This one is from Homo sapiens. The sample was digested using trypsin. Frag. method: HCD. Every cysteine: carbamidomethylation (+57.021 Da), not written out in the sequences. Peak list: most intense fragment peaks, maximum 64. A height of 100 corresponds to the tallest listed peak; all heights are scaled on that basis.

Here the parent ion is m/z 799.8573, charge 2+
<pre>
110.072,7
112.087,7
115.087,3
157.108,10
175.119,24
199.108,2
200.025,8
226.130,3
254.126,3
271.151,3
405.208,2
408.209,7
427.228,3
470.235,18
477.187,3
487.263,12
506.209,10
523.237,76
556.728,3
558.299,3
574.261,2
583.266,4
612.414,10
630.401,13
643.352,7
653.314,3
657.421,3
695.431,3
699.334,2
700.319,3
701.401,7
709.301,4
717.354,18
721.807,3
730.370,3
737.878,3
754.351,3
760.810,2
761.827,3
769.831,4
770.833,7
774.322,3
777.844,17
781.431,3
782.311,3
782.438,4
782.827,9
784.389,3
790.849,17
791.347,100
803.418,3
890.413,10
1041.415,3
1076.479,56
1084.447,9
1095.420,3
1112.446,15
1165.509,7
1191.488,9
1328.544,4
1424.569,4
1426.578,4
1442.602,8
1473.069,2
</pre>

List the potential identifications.
RNHDGECTAAPTNR (secure)

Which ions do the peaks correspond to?
791.347 (p-NH3^2+), 523.237 (b4), 1076.479 (y10), 175.119 (y1), 470.235 (y4-NH3), 790.849 (p-H2O^2+), 1112.446 (b10), 487.263 (y4), 506.209 (b4-NH3), 157.108 (y1-H2O), 890.413 (y8), 1191.488 (y11), 1442.602 (y13), 112.087 (imm R-NH3), 110.072 (imm H), 408.209 (b3), 1328.544 (y12), 709.301 (b6), 254.126 (b2-NH3), 271.151 (b2), 1041.415 (b9), 721.807 (y13^2+), 558.299 (y5), 556.728 (b10^2+), 1095.420 (b10-NH3), 199.108 (internal PT)

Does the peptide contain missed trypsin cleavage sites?
1 missed, following R1.

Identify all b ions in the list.
b2, b3, b4, b6, b9 and b10.